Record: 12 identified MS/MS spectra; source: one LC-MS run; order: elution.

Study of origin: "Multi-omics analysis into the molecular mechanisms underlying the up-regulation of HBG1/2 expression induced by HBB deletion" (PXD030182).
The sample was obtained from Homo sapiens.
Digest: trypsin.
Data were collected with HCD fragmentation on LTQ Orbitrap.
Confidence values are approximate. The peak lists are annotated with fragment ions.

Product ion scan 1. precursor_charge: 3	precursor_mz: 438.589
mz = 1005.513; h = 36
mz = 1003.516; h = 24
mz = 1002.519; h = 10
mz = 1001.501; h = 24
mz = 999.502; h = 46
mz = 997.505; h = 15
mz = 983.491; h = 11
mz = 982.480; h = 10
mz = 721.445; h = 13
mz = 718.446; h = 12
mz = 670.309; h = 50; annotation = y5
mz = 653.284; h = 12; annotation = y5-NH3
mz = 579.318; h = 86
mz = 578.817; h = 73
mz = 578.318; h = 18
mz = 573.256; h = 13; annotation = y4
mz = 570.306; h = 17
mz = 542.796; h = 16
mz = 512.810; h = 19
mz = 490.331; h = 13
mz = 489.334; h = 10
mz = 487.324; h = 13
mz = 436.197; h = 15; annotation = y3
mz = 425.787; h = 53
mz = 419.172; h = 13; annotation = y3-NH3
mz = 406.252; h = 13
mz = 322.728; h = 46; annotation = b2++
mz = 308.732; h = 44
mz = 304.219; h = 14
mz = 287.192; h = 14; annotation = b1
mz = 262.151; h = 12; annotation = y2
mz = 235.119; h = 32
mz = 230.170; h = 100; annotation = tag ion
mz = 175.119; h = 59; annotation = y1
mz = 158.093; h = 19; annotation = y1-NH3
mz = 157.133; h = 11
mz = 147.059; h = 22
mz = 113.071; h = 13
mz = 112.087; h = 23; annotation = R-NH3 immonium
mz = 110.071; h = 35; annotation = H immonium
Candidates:
  [+229.1629]-GK[+229.1629]PHC[+71.0371]SR | good
From protein: Large ribosomal subunit protein eL6 (RPL6, Q02878)

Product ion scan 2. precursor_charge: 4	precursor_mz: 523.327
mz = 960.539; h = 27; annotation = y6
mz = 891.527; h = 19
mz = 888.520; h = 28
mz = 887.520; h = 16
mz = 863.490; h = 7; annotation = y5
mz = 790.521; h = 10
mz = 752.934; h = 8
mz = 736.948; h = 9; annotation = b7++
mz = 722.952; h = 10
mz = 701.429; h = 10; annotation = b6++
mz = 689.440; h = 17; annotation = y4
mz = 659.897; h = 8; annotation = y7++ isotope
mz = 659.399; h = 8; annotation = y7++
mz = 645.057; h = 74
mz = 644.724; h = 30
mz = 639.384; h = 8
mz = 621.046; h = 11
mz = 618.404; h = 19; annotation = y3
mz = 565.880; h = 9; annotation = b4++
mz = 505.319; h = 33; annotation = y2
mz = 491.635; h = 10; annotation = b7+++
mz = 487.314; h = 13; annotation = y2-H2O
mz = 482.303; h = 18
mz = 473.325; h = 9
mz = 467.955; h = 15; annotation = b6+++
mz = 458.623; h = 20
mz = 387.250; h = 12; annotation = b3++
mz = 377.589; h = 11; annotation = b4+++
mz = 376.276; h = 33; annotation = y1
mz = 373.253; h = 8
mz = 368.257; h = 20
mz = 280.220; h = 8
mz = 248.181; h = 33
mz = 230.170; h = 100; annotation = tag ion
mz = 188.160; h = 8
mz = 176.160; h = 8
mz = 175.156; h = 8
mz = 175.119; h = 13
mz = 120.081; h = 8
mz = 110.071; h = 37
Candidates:
  [+229.1629]-K[+229.1629]GEK[+229.1629]PC[+71.0371]ALEK[+229.1629] | good
From protein: Transcriptional regulator ATRX (ATRX, P46100)

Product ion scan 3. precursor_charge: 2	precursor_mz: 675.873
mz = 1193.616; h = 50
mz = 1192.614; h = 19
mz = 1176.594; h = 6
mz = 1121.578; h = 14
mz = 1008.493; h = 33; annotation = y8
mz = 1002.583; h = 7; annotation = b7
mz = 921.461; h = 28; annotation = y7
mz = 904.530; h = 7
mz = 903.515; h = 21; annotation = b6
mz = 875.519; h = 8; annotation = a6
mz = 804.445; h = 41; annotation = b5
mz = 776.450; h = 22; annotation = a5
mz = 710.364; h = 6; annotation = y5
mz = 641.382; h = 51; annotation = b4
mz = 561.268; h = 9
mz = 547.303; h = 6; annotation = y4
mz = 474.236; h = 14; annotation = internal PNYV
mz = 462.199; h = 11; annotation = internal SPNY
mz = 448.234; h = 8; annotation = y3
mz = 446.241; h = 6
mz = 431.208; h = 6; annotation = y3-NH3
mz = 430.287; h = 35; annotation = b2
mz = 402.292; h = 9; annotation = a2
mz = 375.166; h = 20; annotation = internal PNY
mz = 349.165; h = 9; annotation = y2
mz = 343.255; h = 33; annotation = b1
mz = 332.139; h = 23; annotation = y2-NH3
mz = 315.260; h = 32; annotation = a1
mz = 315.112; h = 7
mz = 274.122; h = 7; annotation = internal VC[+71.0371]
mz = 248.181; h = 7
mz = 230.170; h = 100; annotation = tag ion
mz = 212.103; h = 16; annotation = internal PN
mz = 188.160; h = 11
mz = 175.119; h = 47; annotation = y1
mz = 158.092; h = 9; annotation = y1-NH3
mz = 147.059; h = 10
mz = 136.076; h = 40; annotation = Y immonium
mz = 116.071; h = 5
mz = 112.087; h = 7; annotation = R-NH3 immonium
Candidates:
  [+229.1629]-LSPNYVVC[+71.0371]R | good
From protein: Carbonic anhydrase-related protein (CA8, P35219)

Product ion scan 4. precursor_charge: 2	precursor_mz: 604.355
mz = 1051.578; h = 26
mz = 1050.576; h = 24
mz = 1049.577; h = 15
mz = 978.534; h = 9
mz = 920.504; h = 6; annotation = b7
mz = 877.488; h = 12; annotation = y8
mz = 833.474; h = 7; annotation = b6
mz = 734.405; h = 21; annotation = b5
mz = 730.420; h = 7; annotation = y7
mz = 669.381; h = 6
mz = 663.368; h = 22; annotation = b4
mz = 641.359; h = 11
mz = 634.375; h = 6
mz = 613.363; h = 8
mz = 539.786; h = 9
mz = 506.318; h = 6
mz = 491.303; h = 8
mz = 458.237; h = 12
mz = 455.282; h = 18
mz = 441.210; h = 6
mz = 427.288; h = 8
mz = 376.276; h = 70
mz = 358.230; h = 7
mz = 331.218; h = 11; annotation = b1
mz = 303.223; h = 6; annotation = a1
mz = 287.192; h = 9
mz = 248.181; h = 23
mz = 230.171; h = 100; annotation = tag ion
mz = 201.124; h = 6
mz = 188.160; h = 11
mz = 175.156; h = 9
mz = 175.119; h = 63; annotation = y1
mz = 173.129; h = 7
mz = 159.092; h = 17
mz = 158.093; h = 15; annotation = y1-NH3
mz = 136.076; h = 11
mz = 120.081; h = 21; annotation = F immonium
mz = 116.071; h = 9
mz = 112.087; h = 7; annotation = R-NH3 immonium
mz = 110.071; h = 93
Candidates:
  (tmt)-TFGQAVSLR | firm
Elemental formula: C51[13C]4H91N14[15N]O15 | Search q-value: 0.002 | From protein: Zinc finger protein 576 (ZNF576, Q9H609)

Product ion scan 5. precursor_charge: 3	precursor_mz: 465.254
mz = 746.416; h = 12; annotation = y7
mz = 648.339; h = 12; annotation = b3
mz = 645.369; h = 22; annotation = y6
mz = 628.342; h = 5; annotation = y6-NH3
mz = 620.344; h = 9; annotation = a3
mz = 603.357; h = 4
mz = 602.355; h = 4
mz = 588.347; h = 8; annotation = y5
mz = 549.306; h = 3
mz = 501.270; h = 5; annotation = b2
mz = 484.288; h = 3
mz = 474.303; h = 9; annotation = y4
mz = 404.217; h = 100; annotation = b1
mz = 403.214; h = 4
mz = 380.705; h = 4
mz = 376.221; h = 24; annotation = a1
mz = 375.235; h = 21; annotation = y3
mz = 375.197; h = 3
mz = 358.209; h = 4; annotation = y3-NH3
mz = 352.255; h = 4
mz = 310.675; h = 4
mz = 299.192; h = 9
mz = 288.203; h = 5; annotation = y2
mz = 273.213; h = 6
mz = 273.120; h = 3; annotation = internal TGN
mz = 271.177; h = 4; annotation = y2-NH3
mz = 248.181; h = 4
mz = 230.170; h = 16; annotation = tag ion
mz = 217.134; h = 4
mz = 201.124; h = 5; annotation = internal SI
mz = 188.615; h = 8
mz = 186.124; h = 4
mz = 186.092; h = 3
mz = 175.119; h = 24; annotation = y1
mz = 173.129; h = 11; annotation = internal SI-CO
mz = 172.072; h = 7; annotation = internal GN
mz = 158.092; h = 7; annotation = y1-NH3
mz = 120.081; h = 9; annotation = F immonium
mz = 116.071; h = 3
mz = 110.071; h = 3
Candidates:
  [+229.1629]-C[+71.0371]PFTGNVSIR | good
From protein: Small ribosomal subunit protein uS17 (RPS11, P62280)

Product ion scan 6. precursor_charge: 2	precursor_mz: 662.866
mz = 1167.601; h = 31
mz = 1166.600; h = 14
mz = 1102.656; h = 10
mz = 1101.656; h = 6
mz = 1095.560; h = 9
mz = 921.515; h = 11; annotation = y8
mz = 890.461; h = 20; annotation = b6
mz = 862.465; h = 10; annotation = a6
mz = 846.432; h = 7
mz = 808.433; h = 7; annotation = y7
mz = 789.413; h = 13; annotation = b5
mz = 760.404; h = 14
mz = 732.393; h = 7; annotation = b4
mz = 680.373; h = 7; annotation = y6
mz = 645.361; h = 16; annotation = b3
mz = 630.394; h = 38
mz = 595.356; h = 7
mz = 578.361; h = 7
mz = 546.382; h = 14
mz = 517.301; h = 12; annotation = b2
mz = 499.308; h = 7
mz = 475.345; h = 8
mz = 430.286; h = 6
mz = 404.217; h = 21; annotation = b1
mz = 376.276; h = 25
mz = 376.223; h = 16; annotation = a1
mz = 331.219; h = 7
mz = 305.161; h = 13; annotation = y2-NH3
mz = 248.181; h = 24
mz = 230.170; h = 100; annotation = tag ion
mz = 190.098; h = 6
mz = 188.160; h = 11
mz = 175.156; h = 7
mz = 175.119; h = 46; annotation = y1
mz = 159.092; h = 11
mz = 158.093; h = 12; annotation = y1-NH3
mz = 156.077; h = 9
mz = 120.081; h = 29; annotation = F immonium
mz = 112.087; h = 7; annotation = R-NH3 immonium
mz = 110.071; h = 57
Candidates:
  [+229.1629]-C[+71.0371]LQSGTLFR | good
From protein: Calpain-1 catalytic subunit (CAPN1, P07384)

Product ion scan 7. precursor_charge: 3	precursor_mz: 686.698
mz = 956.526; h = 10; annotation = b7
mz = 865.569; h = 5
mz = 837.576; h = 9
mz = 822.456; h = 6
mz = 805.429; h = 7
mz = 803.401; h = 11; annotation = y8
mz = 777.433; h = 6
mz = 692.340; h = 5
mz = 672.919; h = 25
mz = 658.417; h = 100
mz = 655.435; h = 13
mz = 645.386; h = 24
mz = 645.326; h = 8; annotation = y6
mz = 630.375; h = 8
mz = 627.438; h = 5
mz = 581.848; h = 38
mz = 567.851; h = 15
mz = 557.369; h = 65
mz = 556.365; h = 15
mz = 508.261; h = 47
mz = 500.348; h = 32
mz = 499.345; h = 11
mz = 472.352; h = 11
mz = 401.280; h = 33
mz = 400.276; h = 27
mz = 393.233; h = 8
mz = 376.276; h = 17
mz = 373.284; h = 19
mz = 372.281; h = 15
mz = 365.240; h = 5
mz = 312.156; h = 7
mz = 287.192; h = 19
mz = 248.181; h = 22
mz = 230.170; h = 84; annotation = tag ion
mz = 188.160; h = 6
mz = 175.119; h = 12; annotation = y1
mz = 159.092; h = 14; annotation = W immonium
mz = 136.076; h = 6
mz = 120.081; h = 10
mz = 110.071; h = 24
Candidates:
  (tmt)-VTTNPVDLWSAPSSQAR | good
Elemental formula: C87[13C]4H145N24[15N]O29 | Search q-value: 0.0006 | From protein: NPC intracellular cholesterol transporter 1 (NPC1, O15118)

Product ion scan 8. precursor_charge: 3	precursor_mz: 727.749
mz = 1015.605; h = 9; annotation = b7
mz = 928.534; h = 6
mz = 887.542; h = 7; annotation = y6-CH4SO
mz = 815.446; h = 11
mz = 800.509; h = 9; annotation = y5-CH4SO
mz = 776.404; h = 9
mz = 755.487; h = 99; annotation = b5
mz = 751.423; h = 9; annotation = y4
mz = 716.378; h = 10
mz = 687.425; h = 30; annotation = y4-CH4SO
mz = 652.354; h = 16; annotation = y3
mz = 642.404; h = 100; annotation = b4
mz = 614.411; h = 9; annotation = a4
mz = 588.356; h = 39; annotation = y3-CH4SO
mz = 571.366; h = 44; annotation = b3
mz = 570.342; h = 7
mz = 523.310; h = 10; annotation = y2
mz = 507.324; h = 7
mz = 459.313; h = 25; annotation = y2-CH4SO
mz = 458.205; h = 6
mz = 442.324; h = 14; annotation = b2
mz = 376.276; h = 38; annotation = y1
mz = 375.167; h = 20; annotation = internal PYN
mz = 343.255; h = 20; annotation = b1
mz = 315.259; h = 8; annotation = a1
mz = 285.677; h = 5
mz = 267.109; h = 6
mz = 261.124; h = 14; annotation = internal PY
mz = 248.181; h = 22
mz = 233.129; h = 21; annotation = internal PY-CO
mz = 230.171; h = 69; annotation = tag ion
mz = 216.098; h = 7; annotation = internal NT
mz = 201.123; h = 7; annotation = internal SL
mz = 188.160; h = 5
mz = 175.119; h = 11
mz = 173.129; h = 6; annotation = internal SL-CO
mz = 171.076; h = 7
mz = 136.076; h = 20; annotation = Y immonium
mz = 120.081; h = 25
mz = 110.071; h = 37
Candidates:
  (tmt)-LVEALPYNTSLVEM(ox)K(tmt) | firm
Elemental formula: C93[13C]8H167N19[15N]2O29S | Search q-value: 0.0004 | From protein: Tropomodulin-1 (TMOD1, P28289)

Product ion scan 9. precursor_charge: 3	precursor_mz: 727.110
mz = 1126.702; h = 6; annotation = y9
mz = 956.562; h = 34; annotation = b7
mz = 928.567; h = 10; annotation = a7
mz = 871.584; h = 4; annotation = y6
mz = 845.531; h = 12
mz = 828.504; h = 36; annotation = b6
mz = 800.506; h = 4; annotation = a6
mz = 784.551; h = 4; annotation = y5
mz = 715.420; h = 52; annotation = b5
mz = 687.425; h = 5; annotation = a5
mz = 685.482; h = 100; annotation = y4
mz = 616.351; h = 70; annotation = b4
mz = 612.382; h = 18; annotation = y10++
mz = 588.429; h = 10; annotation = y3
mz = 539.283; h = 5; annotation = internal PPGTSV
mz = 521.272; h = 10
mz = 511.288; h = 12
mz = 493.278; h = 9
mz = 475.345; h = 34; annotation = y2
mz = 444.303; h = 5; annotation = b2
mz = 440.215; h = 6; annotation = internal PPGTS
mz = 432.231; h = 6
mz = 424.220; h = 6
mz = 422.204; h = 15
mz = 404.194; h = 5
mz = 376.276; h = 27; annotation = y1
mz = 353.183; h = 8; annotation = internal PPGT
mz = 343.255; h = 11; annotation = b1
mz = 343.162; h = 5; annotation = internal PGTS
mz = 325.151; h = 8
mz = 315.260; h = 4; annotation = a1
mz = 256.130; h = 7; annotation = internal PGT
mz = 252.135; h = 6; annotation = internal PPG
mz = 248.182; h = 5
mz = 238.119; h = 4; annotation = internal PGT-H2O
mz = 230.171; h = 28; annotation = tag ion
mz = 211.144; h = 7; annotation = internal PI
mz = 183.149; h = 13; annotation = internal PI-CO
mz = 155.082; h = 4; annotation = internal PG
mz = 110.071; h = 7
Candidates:
  (tmt)-LTGDVLQPPGTSVPIVK(tmt) | firm
Elemental formula: C94[13C]8H173N21[15N]2O28 | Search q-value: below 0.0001 | From protein: Sex comb on midleg-like protein 2 (SCML2, Q9UQR0)

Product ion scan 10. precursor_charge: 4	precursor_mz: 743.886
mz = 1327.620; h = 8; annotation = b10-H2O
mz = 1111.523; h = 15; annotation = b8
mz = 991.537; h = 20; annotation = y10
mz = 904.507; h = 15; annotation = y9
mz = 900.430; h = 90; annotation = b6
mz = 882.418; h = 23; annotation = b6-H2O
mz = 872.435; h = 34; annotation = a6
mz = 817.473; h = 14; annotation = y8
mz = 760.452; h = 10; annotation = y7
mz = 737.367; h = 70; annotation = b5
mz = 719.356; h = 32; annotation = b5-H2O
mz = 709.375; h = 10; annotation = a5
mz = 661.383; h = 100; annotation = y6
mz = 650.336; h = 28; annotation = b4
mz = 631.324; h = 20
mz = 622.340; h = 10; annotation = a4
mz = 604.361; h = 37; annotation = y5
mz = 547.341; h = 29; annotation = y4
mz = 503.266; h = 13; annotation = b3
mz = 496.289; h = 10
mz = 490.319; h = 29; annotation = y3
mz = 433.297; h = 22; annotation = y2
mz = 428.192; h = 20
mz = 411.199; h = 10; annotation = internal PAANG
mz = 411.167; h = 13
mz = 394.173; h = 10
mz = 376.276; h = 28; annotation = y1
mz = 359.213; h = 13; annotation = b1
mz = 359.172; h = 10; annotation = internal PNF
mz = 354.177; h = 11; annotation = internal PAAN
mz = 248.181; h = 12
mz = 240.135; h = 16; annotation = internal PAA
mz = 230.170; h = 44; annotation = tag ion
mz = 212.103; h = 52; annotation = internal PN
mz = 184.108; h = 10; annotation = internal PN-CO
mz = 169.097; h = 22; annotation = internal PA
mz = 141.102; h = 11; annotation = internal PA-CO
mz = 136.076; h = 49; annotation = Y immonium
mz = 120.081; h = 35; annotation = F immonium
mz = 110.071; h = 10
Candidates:
  (tmt)-ESGFSYPNFSLPAANGLSSGVGGGGGK(tmt) | firm
Elemental formula: C126[13C]8H204N32[15N]2O42 | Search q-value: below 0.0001 | From protein: Nuclear pore complex protein Nup153 (NUP153, P49790)

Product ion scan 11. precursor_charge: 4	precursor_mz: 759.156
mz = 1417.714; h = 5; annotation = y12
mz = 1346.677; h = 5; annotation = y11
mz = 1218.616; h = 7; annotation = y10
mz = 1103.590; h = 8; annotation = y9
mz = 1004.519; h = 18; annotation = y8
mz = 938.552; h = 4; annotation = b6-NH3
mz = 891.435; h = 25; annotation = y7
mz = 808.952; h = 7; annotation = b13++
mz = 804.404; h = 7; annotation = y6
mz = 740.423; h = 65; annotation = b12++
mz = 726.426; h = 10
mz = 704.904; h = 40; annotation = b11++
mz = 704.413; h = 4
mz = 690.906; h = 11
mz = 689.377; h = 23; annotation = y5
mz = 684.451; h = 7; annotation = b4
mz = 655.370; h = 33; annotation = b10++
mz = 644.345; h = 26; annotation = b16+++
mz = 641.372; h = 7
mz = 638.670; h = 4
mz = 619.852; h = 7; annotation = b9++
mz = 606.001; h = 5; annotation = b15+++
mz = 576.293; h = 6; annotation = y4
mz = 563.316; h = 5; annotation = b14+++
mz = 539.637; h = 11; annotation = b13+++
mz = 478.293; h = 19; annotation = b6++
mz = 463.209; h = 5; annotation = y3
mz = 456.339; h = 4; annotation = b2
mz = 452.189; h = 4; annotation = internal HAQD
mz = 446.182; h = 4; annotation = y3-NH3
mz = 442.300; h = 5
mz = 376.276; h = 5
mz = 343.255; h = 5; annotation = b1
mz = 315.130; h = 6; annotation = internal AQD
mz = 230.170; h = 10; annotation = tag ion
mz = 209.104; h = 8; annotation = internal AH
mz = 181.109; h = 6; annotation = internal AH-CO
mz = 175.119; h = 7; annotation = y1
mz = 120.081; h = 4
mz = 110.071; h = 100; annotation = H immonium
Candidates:
  [+229.1629]-LLIDRDPEGAVAHAQDVISDLLC[+71.0371]NR | good
From protein: DNA polymerase delta catalytic subunit (POLD1, P28340)

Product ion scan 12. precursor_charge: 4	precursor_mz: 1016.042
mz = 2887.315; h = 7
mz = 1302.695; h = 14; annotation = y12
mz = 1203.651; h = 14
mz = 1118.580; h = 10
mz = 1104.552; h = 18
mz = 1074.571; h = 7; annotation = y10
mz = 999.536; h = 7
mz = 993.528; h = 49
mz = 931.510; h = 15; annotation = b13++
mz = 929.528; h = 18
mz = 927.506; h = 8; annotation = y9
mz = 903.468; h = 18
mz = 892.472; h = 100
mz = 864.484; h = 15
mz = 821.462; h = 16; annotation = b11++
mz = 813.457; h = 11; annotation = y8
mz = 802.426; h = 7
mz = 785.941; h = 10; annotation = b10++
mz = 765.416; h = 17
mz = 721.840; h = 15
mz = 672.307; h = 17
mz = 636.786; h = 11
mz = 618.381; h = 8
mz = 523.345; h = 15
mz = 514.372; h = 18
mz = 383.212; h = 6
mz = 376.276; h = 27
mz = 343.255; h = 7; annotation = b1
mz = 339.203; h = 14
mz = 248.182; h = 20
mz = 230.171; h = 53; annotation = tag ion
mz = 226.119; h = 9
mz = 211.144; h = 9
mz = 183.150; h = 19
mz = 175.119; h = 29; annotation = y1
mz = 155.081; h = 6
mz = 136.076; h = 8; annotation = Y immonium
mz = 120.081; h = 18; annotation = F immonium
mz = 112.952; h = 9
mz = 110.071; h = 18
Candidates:
  (tmt)-LNSK(tmt)PQDLTDAYGPPSNFLEIDIFNPQTVGVGR | good
Elemental formula: C177[13C]8H288N44[15N]2O56 | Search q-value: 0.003 | From protein: Sorting nexin-12 (SNX12, Q9UMY4)